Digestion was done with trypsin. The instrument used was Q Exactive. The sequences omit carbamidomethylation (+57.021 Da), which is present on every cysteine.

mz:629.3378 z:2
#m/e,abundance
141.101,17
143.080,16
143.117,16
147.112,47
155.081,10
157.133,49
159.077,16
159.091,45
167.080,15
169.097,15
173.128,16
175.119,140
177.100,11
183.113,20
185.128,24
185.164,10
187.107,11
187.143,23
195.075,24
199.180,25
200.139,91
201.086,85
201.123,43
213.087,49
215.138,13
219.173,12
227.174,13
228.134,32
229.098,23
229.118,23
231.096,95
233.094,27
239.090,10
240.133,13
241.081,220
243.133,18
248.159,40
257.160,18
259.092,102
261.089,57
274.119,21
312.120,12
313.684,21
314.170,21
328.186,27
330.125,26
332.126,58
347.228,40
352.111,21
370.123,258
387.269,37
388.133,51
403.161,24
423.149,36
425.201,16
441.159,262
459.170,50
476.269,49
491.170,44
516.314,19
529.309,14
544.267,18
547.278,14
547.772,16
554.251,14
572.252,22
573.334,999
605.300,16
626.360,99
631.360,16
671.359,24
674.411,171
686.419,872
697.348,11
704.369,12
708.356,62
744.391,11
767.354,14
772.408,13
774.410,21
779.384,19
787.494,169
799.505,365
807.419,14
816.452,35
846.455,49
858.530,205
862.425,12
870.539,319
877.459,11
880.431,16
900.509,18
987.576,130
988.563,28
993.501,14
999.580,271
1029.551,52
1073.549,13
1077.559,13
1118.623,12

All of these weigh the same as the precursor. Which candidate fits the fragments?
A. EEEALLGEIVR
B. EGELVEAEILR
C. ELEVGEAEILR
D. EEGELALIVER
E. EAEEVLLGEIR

A: EEEALLGEIVR.

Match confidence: firm
Matched peaks: y5 573.334, y6 686.419, y7 799.505, y8 870.539, y9 999.580, b4-H2O 441.159, b3-H2O 370.123, b2-H2O 241.081, y1 175.119, b2 259.092, a2 231.096, internal-EA 201.086, b3 388.133, b4 459.170, internal-AL-CO 157.133, y3 387.269, internal-LL-CO 199.180, internal-AL 185.128, b5 572.252, internal-EAL 314.170, y4 516.314, y2-NH3 257.160, internal-EI 243.133, b5-H2O 554.251, internal-LL 227.174, internal-EI-CO 215.138